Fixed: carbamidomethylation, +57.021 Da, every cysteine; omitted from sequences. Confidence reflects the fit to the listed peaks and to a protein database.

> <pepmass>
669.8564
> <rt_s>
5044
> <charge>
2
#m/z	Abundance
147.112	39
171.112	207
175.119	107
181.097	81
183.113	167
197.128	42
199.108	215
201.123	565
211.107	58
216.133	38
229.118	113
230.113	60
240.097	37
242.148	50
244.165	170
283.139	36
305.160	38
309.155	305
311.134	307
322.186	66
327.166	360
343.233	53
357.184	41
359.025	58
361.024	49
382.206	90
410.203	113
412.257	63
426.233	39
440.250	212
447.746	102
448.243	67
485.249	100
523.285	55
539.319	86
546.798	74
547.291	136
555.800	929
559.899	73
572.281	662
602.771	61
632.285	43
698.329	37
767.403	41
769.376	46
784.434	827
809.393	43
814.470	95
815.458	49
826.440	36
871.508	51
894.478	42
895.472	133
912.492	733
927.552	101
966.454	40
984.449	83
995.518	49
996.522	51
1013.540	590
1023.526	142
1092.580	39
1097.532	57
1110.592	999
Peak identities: 171.11 PT-CO internal; 175.12 y1; 181.10 PT-H2O internal; 197.13 VP internal; 199.11 PT internal; 201.12 a2; 211.11 b2-H2O; 229.12 b2; 230.11 TQ internal; 242.15 QL internal; 305.16 y2-NH3; 309.16 PTQ-H2O internal; 322.19 y2; 327.17 PTQ internal; 426.23 VPTQ internal; 440.25 PTQL internal; 447.75 y7-H2O(2+); 485.25 y3; 539.32 PTQLV internal; 546.80 y9-H2O(2+); 547.29 y9-NH3(2+); 555.80 y9(2+); 572.28 y4; 767.40 y6-NH3; 784.43 y6; 894.48 y7-H2O; 895.47 y7-NH3; 912.49 y7; 996.52 y8-NH3; 1013.54 y8; 1092.58 y9-H2O; 1110.59 y9
Hits:
1. EVPTQLVSYFR | almost certain, 99%
PTMs: none
Precursor error: +0.2 ppm
Cleavages seen: 8 of 10
Protein: Copine-1 (CPNE1, Q99829)
Taxon: Homo sapiens
Observed mass: 1337.698 Da
Residues the ladder does not order: E1-V2, L6-V7

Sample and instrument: This one is from Homo sapiens. Experimental condition: strain: NB4; material: cells; medium: RPMI-1640; method: label-free nanoLC-MS/MS, Q Exactive, Top10 HCD. Fragmentation was carried out by HCD.